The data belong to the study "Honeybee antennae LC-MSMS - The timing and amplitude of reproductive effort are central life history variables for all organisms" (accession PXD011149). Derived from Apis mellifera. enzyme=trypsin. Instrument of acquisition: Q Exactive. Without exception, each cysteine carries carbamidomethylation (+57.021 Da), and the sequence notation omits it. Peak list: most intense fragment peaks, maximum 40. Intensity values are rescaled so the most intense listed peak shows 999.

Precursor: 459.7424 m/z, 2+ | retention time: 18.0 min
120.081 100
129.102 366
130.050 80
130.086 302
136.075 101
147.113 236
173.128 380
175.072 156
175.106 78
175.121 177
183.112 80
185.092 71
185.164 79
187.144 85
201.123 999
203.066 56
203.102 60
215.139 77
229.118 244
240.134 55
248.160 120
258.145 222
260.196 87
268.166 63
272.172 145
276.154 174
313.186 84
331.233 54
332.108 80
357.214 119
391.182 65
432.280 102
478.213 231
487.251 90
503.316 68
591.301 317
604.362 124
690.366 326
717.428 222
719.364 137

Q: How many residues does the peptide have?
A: It has 8 residues.

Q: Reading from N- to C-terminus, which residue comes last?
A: Lysine, written K.

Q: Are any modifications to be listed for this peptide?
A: No reportable modification.

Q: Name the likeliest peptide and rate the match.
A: DLVLSDEK
Confidence in the match: highly likely, 95%

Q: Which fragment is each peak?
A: 129.10: y1-H2O, 130.09: y1-NH3, 147.11: y1, 175.07: internal SD-CO, 201.12: a2, 203.07: internal SD, 229.12: b2, 258.15: y2-H2O, 276.15: y2, 332.11: internal SDE, 391.18: y3, 478.21: y4, 591.30: y5, 690.37: y6

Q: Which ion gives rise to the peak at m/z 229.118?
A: What appears at m/z 229.118 is b2, namely the first 2 residues (DL), charge 1+.

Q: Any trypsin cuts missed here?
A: No missed cleavages.

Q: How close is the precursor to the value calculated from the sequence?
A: Calculated m/z 459.7426 implies an error of -0.4 ppm.